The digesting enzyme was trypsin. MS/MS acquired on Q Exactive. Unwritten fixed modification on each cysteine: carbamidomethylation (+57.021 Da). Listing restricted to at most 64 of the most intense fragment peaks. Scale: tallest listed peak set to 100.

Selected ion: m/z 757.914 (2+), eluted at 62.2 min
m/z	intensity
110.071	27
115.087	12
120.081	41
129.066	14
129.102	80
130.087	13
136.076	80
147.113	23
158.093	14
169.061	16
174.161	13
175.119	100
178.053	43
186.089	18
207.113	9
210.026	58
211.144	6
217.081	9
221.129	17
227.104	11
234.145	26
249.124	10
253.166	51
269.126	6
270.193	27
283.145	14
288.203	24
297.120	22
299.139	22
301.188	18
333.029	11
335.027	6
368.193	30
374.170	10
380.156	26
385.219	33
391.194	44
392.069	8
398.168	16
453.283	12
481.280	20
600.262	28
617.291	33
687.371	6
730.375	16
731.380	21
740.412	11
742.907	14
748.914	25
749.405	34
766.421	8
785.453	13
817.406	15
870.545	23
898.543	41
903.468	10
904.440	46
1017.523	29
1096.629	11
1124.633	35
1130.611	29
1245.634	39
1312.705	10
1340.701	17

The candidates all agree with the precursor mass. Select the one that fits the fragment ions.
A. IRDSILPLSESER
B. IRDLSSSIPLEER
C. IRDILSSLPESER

The answer is C, IRDILSSLPESER.

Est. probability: 0.99
Fragment assignments: y_1 at 175.12; y_3 at 391.19; y_5 at 617.29; y_6 at 730.38; y_7 at 817.41; y_8 at 904.44; y_9 at 1017.52; y_10 at 1130.61; y_11 at 1245.63; b_2 at 270.19; b_3 at 385.22; b_7 at 785.45; b_8 at 898.54; b_10 at 1124.63; b_12 at 1340.70; y_1-NH3 at 158.09; y_3-NH3 at 374.17; y_5-NH3 at 600.26; b_2-NH3 at 253.17; b_3-NH3 at 368.19; b_4-NH3 at 481.28; a_8 at 870.55; a_12 at 1312.71; precursor-H2O(2+) at 748.91; precursor-NH3(2+) at 749.41; int. LP at 211.14; int. ES at 217.08; int. PE at 227.10